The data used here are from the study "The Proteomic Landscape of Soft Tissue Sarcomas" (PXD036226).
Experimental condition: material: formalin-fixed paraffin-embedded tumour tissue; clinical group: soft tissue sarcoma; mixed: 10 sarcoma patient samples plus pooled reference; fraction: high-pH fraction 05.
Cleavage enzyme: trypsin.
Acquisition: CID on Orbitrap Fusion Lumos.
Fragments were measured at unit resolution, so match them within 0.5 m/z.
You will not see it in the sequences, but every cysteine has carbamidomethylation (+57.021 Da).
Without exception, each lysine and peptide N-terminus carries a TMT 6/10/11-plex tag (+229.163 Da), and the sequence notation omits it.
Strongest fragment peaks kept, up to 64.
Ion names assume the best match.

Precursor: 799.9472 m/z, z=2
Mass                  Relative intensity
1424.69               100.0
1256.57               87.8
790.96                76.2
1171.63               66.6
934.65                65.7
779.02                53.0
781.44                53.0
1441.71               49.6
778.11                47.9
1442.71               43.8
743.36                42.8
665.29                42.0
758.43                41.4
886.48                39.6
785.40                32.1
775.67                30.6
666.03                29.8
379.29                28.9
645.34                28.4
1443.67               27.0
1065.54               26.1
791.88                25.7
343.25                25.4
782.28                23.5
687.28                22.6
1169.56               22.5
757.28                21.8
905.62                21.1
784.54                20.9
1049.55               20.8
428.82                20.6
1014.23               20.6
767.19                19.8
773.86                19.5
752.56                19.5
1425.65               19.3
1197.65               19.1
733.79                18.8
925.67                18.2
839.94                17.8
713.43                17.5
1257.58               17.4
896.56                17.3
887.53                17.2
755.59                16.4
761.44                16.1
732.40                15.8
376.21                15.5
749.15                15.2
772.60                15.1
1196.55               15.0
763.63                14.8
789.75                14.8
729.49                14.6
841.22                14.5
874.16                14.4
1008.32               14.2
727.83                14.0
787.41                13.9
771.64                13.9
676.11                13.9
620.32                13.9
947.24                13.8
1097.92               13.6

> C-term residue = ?
R = arginine.

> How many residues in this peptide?
A total of 11 residues.

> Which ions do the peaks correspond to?
713.43 y5+ | 1169.56 y9+ | 1256.57 y10+ | 343.25 b1+ | 645.34 b4+ | 758.43 b5+ | 886.48 b6+ | 1049.55 b7+ | 1196.55 b8+ | 1424.69 b10+ | 790.96 prec-H2O++ | 887.53 b6+ isotope | 1257.58 y10+ isotope | 1425.65 b10+ isotope

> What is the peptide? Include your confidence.
  ISTNIQYFLDR (confident)

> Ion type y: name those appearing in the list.
y5, y9 and y10.

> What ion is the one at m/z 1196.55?
m/z: 1196.55 | Ion: b8+ | Description: the first 8 residues (ISTNIQYF), charge 1+

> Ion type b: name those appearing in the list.
b1, b4, b5, b6, b7, b8 and b10.